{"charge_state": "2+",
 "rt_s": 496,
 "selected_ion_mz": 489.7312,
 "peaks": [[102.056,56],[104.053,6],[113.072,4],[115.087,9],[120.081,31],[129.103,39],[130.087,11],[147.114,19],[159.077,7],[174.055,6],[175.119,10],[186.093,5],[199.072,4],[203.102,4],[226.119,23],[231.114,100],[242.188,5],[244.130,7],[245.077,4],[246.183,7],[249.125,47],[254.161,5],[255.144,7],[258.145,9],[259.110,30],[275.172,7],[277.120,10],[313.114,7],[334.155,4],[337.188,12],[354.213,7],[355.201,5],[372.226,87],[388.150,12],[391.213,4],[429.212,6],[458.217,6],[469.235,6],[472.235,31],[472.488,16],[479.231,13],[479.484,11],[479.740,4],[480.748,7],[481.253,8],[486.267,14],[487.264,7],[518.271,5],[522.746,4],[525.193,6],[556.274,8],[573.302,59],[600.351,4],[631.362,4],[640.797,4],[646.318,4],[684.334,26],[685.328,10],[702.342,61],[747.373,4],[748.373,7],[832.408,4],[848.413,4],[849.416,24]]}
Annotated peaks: 147.11 -> y1 +K | 275.17 -> y2 +Q | 372.23 -> y3 +P | 486.27 -> y4 +N | 573.30 -> y5 +S | 702.34 -> y6 +E | 849.42 -> y7 +F | 277.12 -> b2 +EF | 129.10 -> y1-H2O | 130.09 -> y1-NH3 | 258.15 -> y2-NH3 | 354.21 -> y3-H2O | 355.20 -> y3-NH3 | 556.27 -> y5-NH3 | 684.33 -> y6-H2O | 259.11 -> b2-H2O | 388.15 -> b3-H2O | 102.06 -> a1 | 249.13 -> a2 | 226.12 -> internal PQ | 120.08 -> imm(F)
Top candidate: EFESNPQK - 99%
Chemical formula: C42H63N11O16 | Mass error: +2.5 ppm | Termini: one end was not made by the enzyme | Order not fixed by the main ion series: none

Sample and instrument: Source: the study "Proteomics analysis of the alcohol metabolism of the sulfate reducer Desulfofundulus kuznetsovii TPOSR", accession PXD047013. Source organism: Desulfofundulus sp. TPOSR. Conditions of this sample: strain: TPOSR (DSM 110707); genome: GCF_011393055.1; material: cells; treatment: methanol (20 mM) as electron donor; time: mid-exponential phase. Protein digestion was performed with trypsin. The measurements used Orbitrap Exploris 480 as the mass spectrometer and HCD for fragmentation.